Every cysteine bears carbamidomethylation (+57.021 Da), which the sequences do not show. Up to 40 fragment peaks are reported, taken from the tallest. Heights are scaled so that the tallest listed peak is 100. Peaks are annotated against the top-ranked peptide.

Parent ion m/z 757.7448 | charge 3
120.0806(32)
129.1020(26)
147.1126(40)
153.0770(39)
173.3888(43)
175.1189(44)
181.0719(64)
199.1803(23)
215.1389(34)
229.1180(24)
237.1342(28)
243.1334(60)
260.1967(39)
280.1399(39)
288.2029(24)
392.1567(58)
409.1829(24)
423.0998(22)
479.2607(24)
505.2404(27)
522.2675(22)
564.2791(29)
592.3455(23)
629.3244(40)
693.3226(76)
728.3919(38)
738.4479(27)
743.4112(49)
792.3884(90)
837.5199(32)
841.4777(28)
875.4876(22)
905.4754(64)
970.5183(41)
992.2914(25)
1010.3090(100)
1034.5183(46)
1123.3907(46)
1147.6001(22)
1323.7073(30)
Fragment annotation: y1 = 147.1126, y2 = 260.1967, y6 = 738.4479, y7 = 837.5199, y11 = 1323.7073, y15^2 = 875.4876, b1 = 181.0719, b2 = 280.1399, b3 = 409.1829, b4 = 522.2675, y1-H2O = 129.1020, a1 = 153.0770, internal ELVH = 479.2607
Call: [Carbamyl]-HVEIIEAIDEELVHEIVLK
ID confidence: 90%
Modifications: carbamylation on the N-terminus
Formula: C102H167N25O33
Calculated monoisotopic mass: 2270.2158 Da
Mass error: -1.4 ppm
Matched intensity: 27%
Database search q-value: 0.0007
Measured neutral mass: 2270.213 Da
Order taken from the database: I5-I8, D9-L12, H14-V17

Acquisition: Sample conditions: organism: human gut microbiota; material: fecal microbes (stool). Digestion enzyme: trypsin. How were the spectra acquired? On Orbitrap Fusion, using HCD.